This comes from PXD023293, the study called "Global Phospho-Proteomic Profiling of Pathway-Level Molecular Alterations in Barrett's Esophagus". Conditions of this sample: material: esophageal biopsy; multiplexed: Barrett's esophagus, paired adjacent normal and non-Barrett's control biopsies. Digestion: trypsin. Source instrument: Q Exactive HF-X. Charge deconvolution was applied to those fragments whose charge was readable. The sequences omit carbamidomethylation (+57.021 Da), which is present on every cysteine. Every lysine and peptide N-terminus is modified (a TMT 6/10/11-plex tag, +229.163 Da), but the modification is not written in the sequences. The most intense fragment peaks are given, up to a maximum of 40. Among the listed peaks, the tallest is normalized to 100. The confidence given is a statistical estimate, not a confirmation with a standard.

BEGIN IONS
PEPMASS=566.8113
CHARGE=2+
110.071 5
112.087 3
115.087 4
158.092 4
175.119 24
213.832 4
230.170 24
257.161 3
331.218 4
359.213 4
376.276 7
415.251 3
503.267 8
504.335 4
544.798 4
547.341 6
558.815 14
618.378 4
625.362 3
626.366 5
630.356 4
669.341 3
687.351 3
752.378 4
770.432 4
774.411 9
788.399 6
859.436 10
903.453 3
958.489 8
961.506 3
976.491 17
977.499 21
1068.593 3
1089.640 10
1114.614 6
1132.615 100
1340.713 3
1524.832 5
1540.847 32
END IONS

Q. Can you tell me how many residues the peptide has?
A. 9 amino acid residues.

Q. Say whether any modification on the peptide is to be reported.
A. Nope.

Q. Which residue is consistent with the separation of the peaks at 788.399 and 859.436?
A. That is a gap of 71.037, so it matches alanine (A) (residue mass 71.037).

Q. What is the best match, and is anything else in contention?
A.
#1 EGSPSTAVR - 99%

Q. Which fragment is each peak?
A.
112.09: R-NH3 immonium
158.09: y1-NH3
175.12: y1
230.17: intact tag
257.16: y2-NH3
331.22: a1
359.21: b1
503.27: b3
630.36: y6
669.34: b5-H2O
687.35: b5
774.41: y8
788.40: b6
859.44: b7
1132.62: precursor

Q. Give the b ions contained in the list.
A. b1, b3, b5, b6 and b7.

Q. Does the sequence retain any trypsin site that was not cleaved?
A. Zero missed sites.

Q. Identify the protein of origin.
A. Serine/threonine-protein kinase/endoribonuclease IRE2 (ERN2, Q76MJ5), residues 337 to 345.